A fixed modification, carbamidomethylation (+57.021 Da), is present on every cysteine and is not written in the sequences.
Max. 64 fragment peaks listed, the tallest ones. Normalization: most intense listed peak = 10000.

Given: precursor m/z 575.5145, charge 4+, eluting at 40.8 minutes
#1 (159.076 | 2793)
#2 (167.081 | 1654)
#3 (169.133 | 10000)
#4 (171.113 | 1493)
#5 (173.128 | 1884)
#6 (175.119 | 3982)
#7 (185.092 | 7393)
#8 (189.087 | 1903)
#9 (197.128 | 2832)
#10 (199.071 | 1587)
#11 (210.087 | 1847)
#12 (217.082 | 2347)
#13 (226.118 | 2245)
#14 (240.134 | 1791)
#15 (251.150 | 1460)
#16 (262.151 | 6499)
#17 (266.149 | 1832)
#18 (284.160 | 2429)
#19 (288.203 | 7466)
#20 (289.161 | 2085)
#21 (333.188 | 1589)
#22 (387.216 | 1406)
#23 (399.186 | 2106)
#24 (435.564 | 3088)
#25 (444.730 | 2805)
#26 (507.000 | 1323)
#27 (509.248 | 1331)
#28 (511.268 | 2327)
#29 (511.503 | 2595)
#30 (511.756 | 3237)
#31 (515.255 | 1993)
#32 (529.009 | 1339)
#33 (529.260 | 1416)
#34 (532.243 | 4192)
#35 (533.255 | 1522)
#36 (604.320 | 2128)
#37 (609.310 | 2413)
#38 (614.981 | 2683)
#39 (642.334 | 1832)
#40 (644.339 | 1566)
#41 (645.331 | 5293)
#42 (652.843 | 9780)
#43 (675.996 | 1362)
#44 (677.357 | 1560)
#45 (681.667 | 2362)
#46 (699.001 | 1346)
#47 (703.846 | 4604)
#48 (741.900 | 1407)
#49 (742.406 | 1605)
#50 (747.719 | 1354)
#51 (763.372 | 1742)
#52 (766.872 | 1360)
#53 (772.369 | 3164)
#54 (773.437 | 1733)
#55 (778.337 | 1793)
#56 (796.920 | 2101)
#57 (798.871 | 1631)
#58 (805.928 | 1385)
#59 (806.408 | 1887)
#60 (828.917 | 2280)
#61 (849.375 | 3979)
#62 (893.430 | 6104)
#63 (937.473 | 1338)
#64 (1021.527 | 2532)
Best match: ASS[+79.9663]MSVLHTSSKDDKLNENR (prob. 0.45); or ASSMS[+79.9663]VLHTSSKDDKLNENR (prob. 0.40); or AS[+79.9663]SMSVLHTSSKDDKLNENR (prob. 0.10)
Localization is not certain.
Source protein: Isoform 4 of Kinesin light chain (P46825-4)
Precursor neutral mass: 2298.029 Da
Identified fragments (best match): y_1 175.119; y_2 289.161; y_4 532.243; y_5 645.331; y_6^2+ 387.216; y_7^2+ 444.730; y_12^2+ 703.846; y_13^2+ 772.369; y_13^3+ 515.255; y_14^2+ 828.917; y_16^3+ 614.981; b_2 159.076; y_13-H2O^2+ 763.372

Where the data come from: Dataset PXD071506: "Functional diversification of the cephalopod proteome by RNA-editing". The study covers Homo sapiens and Doryteuthis pealeii. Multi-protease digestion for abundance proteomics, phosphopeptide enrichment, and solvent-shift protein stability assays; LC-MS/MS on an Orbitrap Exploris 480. Protein cleavage by trypsin. Mass spectrometer: Orbitrap Exploris 480. Fragmentation method: HCD.